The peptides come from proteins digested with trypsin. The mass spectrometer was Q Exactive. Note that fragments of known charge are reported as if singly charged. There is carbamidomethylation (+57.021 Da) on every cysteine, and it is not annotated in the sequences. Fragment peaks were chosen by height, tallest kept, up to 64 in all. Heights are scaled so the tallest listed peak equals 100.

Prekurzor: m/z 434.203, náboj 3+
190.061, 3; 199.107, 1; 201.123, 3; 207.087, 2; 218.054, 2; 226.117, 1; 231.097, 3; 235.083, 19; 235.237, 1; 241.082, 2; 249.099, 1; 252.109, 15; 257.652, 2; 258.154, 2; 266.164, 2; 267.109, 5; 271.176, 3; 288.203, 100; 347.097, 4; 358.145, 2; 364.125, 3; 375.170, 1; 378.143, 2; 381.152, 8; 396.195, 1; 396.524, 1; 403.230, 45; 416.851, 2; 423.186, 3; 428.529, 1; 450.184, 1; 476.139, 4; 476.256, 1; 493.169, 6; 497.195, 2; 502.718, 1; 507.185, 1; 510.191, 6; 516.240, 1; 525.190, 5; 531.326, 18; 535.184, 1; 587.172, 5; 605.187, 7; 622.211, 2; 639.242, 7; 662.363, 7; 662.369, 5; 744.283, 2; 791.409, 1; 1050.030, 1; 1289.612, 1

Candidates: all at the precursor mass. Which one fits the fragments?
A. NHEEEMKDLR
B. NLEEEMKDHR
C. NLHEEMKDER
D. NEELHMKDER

A - NHEEEMKDLR.

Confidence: firm
Annotated peaks: 235.08 b2-NH3, 249.10 internal HE-H2O, 252.11 b2, 257.65 y4-NH3(2+), 266.16 y4(2+), 267.11 internal HE, 271.18 y2-NH3, 288.20 y2, 364.13 b3-NH3, 375.17 internal MKD, 381.15 b3, 403.23 y3, 428.53 prec-NH3(3+), 493.17 b4-NH3, 510.19 b4, 516.24 y8-H2O(2+), 531.33 y4, 622.21 b5-NH3, 639.24 b5, 662.36 y5, 791.41 y6